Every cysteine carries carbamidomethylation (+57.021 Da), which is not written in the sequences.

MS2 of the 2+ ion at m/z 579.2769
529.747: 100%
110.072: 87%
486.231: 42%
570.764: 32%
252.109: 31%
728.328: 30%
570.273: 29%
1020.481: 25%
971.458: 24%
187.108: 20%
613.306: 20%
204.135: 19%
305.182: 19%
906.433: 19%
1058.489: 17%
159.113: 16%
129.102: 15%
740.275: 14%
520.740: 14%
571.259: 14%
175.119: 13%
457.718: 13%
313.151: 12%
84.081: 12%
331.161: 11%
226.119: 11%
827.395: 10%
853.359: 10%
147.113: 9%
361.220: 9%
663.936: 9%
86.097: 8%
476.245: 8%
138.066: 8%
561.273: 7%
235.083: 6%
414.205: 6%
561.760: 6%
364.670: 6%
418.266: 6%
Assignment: HNGACAEITGK
Conf.: fairly high
Other contenders: none
Mods: only the fixed ones | Chemical formula: C46H76N16O17S | Mass error: +8.4 ppm | Bonds covered: 6 of 10 | Source protein: Uncharacterized protein (WBGene00104946, A0A8R1YFW3) | Residues: 434-444 | Species: Pristionchus pacificus | Measured neutral mass: 1156.539 Da | Residues the ladder does not order: G3-E7
Matched peaks: y1 = 147.113 | y2 = 204.135 | y3 = 305.182 | y4 = 418.266 | y9 = 906.433 | y10 = 1020.481 | b2 = 252.109 | b7 = 740.275 | b8 = 853.359 | y1-H2O = 129.102 | y2-NH3 = 187.108 | b2-NH3 = 235.083 | parent-H2O++ = 570.273 | parent-NH3++ = 570.764 | K-NH3 immonium = 84.081 | L/I immonium = 86.097 | H immonium = 110.072

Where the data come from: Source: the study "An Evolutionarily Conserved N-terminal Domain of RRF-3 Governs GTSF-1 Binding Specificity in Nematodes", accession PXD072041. The study covers Caenorhabditis briggsae and Pristionchus pacificus. The sample: material: whole animals (gravid adults); genotype: wild type; treatment: IgG control (rabbit IgG); time: adult; extract: immunoprecipitation. Protein digestion was performed with trypsin. Mass spectrometer: Q Exactive Plus. Fragmentation method: HCD.